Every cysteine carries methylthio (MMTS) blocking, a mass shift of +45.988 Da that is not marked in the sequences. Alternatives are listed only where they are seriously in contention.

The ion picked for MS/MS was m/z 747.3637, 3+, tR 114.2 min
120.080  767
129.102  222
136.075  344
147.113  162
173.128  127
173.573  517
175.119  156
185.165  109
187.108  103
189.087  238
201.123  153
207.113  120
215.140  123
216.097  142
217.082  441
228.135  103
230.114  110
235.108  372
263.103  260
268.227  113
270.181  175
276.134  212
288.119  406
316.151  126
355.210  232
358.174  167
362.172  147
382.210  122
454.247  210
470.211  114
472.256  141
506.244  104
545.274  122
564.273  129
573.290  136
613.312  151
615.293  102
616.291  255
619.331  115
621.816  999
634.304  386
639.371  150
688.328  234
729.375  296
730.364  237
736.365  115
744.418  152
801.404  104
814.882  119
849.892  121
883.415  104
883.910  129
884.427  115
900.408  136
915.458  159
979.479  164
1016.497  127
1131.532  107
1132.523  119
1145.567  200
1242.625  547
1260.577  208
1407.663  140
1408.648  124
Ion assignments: y1 +K (147.11); y3 +HA (355.21); y6 +CAI (688.33); y7 +L (801.40); y8 +N (915.46); y9 +T (1016.50); y10 +D (1131.53); y11 +E (1260.58); y12 +F (1407.66); b2 +SE (217.08); b3 +A (288.12); b5 +YL (564.27); y1-H2O (129.10); y2-NH3 (201.12); a2 (189.09); int LVG (270.18); immonium F (120.08); immonium Y (136.08)
Rank 1: SEAYLVGLFEDTNLCAIHAK, 0.99
Elemental formula: C99H154N24O31S2
Monoisotopic mass: 2239.0653 Da
Precursor mass error: +1.8 ppm
Share of listed intensity explained: 33%
Bond coverage: 12 of 19
Measured neutral mass: 2239.069 Da
Cleavage: one end was not made by the enzyme
Residues whose order the peaks leave open: S1-E2, Y4-L5, V6-L8, C15-I17, H18-A19

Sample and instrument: Source species: Mus musculus. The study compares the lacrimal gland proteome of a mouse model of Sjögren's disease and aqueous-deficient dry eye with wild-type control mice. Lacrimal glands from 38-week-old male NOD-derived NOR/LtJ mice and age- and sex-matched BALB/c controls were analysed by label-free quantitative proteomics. Experimental condition: material: lacrimal gland; strain: NOR/LtJ (NOD-derived); health: Sjögren's disease model (dry eye); time: 38 weeks of age; extract: urea lysate, S-Trap tryptic digest. The digestion used trypsin. Instrument: Orbitrap Fusion ETD; fragmentation: HCD.